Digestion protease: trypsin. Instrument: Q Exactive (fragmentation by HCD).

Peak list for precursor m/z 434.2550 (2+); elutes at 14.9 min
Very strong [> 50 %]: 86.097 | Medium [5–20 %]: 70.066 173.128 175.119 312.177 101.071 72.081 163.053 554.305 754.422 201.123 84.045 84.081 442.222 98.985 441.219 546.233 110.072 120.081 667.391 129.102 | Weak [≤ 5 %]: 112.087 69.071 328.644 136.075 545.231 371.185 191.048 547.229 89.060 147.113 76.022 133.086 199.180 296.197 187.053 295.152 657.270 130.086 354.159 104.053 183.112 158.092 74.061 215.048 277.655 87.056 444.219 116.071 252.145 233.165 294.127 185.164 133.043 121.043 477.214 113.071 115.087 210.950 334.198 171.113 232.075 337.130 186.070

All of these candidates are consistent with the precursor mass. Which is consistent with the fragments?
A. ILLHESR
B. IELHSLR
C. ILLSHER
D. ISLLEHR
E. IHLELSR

Answer: D
Tally of matched b and y ions: 2 for A, 2 for B, 3 for C, 9 for D and 2 for E.

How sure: very strong
Assigned peaks: y1 = 175.119 | y2 = 312.177 | y3 = 441.219 | y4 = 554.305 | y4++ = 277.655 | y5 = 667.391 | y5++ = 334.198 | y6 = 754.422 | b2 = 201.123 | y1-NH3 = 158.092 | y2-NH3 = 295.152 | b2-H2O = 183.112 | b3-H2O = 296.197 | a2 = 173.128 | E-H2O immonium = 84.045 | L/I immonium = 86.097 | H immonium = 110.072 | R-NH3 immonium = 112.087